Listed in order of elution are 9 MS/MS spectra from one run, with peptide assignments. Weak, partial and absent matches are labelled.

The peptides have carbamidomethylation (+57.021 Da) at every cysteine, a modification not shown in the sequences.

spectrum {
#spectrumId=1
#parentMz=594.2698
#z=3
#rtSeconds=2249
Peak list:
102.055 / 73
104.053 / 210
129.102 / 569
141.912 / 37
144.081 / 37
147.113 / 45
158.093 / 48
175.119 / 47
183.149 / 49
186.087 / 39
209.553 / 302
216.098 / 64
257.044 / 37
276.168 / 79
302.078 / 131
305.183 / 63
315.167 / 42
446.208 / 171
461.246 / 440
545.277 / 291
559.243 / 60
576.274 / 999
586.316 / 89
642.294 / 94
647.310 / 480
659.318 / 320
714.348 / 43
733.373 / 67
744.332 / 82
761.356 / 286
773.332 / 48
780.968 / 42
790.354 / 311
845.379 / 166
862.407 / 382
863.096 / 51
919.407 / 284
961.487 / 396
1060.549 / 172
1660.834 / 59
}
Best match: KGEMVNMETNAN(deam)GQTR
Certainty: firm, 99%
Next best: none found
Calculated mass: 1779.7880 Da | Intensity explained: 70% | Source protein: Large ribosomal subunit assembly factor BipA (bipA, A0A3Q8CM46) | Taxon: Liquorilactobacillus hordei | Stretches of unproven order: K1-E3, G13-Q14
Peaks accounted for: 102.06 is imm. E | 104.05 is imm. M | 158.09 is y1-17 | 175.12 is y1 | 186.09 is internal-NA | 216.10 is internal-TN | 276.17 is y2 | 315.17 is b3 | 446.21 is b4 | 461.25 is y4 | 545.28 is b5 | 559.24 is y5-17 | 576.27 is y5 | 642.29 is b6-17 | 647.31 is y6 | 659.32 is b6 | 744.33 is y7-17 | 761.36 is y7 | 773.33 is b7-17 | 790.35 is b7 | 845.38 is y8-17 | 862.41 is y8 | 919.41 is b8

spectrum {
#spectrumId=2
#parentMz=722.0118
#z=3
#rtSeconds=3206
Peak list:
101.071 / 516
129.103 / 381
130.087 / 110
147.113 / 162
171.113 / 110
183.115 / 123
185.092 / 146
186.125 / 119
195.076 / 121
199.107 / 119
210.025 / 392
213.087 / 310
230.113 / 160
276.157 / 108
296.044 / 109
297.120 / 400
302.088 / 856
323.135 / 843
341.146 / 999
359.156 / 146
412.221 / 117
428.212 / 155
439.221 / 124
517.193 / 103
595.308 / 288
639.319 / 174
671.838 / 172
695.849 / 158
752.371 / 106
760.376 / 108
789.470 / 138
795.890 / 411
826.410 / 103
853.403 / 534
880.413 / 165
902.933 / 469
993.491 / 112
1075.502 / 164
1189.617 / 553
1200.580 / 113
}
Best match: ETQVDAENSPVITEKDMEK as its M+1 isotope
Certainty: firm, 99%
Next best: none found
Calculated mass: 2162.0049 Da | Intensity explained: 56% | Source protein: ATP-dependent Clp protease ATP-binding subunit (BSQ49_08760, A0A3S6QQH0) | Taxon: Liquorilactobacillus hordei | Stretches of unproven order: E1-Q3, N8-S9, P10-V11, T13-M17
Peaks accounted for: 101.07 is imm. Q | 129.10 is y1-18 | 130.09 is y1-17 | 147.11 is y1 | 185.09 is internal-SP | 213.09 is b2-18 | 230.11 is internal-TQ | 276.16 is y2 | 341.15 is b3-18 | 359.16 is b3 | 595.31 is y10^2 | 695.85 is y12^2 | 760.38 is y13^2 | 795.89 is y14^2 | 853.40 is y15^2 | 880.41 is y7 | 902.93 is y16^2 | 993.49 is y8 | 1189.62 is y10

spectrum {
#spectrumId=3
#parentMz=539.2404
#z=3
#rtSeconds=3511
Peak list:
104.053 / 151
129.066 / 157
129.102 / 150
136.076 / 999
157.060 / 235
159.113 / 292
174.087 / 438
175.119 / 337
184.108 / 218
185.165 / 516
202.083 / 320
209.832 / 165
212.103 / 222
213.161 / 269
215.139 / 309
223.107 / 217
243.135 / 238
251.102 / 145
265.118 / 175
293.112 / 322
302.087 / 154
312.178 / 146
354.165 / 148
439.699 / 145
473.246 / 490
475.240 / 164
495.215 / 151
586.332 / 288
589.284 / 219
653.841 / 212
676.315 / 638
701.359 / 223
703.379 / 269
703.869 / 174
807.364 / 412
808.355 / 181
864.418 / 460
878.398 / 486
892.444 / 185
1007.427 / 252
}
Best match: NSYELEAMSNYHR as its M+2 isotope
Certainty: firm, 99%
Next best: none found
Calculated mass: 1612.6940 Da | Intensity explained: 56% | Source protein: Dipeptidase (BSQ49_05420, A0A3Q8CXH2) | Taxon: Liquorilactobacillus hordei | Stretches of unproven order: N1-S2, Y3-L5
Peaks accounted for: 104.05 is imm. M | 136.08 is imm. Y | 174.09 is a2 | 175.12 is y1 | 202.08 is b2 | 215.14 is internal-EL-28 | 223.11 is internal-SY-28 | 243.14 is internal-EL | 251.10 is internal-SY | 265.12 is internal-YE-28 | 293.11 is internal-YE | 312.18 is y2 | 439.70 is y7^2 | 475.24 is y3 | 495.22 is y8-18^2 | 589.28 is y4 | 676.32 is y5 | 807.36 is b7 | 878.40 is y7 | 1007.43 is y8

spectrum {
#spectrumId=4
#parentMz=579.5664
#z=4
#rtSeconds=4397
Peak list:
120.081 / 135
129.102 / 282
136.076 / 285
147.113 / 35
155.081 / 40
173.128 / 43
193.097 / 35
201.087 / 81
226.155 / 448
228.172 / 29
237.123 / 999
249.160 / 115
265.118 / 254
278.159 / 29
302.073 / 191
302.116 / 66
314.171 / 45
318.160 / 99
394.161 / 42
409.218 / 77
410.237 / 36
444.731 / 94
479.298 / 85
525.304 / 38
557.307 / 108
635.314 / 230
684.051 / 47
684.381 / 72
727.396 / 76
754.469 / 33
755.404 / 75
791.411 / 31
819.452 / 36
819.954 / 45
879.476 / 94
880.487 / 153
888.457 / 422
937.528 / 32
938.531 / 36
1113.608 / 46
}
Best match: TYEAIVKGEPIPKPGVPESFR as its M+1 isotope
Certainty: good, 90%
Next best: none found
Calculated mass: 2313.2369 Da | Intensity explained: 78% | Stretches of unproven order: T1-Y2, A4-V6, G8-I11, P12-K13, G15-V16, P17-E18, S19-R21
Peaks accounted for: 120.08 is imm. F | 136.08 is imm. Y | 155.08 is internal-PG | 201.09 is internal-EA | 226.16 is internal-PK | 228.17 is internal-VK | 237.12 is a2 | 265.12 is b2 | 314.17 is internal-EAI | 318.16 is y5^2 | 394.16 is b3 | 409.22 is y3 | 444.73 is y8^2 | 479.30 is internal-PKPGV | 557.31 is y10^2 | 635.31 is y5 | 684.05 is y19^3 | 684.38 is y19^3 isotope | 755.40 is y14^2 | 791.41 is y7 | 819.45 is y15^2 | 819.95 is y15^2 isotope | 880.49 is b17-17^2 | 888.46 is y8 | 1113.61 is y10

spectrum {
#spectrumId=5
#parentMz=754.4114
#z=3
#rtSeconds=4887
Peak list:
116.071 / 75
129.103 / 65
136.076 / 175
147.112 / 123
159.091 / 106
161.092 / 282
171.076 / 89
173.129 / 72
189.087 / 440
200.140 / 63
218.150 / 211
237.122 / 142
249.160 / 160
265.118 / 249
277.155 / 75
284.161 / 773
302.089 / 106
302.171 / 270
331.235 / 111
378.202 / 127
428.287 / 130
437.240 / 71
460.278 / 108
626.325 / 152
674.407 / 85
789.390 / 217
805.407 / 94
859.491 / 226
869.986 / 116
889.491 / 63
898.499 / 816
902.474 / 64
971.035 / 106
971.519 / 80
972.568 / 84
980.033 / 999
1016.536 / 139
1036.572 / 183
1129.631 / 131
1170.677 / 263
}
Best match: TSIYGTVRPDPTLGQTIEIAK as its M+1 isotope
Certainty: firm, 99%
Next best: none found
Calculated mass: 2259.2111 Da | Intensity explained: 76% | Source protein: Aldehyde-alcohol dehydrogenase (BSQ49_09535, A0A3Q8CY04) | Taxon: Liquorilactobacillus hordei | Stretches of unproven order: T1-S2, T6-D10, P11-T12, G14-Q15, T16-I17
Peaks accounted for: 129.10 is y1-18 | 136.08 is imm. Y | 147.11 is y1 | 161.09 is a2 | 171.08 is b2-18 | 189.09 is b2 | 200.14 is y2-18 | 218.15 is y2 | 249.16 is internal-IY-28 | 277.16 is internal-IY | 284.16 is b3-18 | 302.17 is b3 | 331.24 is y3 | 460.28 is y4 | 674.41 is y6 | 859.49 is y8 | 869.99 is y16^2 | 889.49 is y17-18^2 | 898.50 is y17^2 | 971.04 is y18-18^2 | 971.52 is y18-17^2 | 972.57 is y9 | 980.03 is y18^2 | 1036.57 is y19^2 | 1170.68 is y11

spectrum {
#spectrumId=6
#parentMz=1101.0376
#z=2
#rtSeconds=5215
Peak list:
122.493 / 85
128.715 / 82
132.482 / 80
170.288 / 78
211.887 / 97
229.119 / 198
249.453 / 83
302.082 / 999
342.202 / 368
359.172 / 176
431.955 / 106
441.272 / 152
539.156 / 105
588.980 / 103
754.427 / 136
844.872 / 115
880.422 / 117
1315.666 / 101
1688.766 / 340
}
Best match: VEIVAPEDYLGDVM(ox)GHVNAR as its M+1 isotope
Certainty: tentative, 60%
Next best: none found
Peaks accounted for: 229.12 is b2 | 342.20 is b3 | 441.27 is b4 | 880.42 is y16^2 | 1688.77 is y15

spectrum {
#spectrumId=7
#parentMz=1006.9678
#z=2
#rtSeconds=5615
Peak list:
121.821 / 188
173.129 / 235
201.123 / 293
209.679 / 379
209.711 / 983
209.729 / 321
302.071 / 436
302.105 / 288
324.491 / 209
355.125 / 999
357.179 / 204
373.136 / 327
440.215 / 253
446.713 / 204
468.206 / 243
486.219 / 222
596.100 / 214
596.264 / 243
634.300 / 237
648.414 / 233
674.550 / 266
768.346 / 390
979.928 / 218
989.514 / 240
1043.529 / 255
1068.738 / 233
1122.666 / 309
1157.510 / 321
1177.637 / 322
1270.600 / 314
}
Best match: EQDLQQIM(ox)EIENSGFSK as its M+1 isotope
Certainty: good, 90%
Next best: none found
Calculated mass: 2010.9204 Da | Intensity explained: 34% | Source protein: GNAT family N-acetyltransferase (BSQ49_10600, A0A3Q8CTI7) | Taxon: Liquorilactobacillus hordei | Stretches of unproven order: E1-D3, M8-I10, E11-K17
Peaks accounted for: 355.13 is b3-18 | 357.18 is internal-QDL | 373.14 is b3 | 468.21 is b4-18 | 486.22 is b4 | 596.26 is b5-18 | 768.35 is y7 | 1157.51 is y10 | 1270.60 is y11

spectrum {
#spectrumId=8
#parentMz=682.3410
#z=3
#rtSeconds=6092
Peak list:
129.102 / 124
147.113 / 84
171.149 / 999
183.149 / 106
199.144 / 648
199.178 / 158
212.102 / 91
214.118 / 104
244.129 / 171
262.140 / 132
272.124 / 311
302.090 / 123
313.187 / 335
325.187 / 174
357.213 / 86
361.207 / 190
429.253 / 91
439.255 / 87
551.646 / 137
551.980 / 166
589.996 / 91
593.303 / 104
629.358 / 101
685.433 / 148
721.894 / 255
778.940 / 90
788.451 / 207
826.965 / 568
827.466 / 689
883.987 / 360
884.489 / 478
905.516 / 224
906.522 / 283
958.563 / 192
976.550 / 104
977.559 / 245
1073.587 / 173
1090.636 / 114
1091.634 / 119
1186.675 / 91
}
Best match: LLDDKLM(ox)FDGSSIDGFVR as its M+1 isotope
Certainty: tentative, 50%
Next best: KNVWIFGTDM(ox)NGTDFRK (speculative, 5%)
The evidence is split between these peptides.
Peaks accounted for for the leading candidate: 199.18 is a2 | 593.30 is y5

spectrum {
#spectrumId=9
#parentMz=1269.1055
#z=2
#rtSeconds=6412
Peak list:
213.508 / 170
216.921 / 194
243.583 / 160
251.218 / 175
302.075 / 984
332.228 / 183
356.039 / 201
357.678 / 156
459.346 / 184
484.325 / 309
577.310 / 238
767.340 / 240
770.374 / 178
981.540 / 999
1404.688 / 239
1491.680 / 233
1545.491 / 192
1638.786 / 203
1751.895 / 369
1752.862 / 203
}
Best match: TASQYAYLFSGIENADDIMNGKK as its M+1 isotope
Certainty: tentative, 60%
Next best: none found
Peaks accounted for: 332.23 is y3 | 577.31 is y5 | 767.34 is b7-18 | 1404.69 is y13 | 1638.79 is y15 | 1751.90 is y16

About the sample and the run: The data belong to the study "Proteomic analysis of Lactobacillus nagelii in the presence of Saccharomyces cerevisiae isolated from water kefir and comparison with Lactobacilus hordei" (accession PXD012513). Cultures TCA-precipitated, acetone washed, urea lysis with glass-bead disruption, DTT reduction, chloroacetamide alkylation, trypsin digestion, C18 desalting; nanoLC C18 120 min gradient on Q Exactive HF, data-dependent HCD, label-free. Experimental condition: organism: Liquorilactobacillus hordei; strain: TMW 1.1822; material: whole culture cells; treatment: none (single culture); time: 10 hour; medium: water kefir medium. Proteins were proteolysed with trypsin. MS2 spectra: HCD, acquired on Q Exactive HF.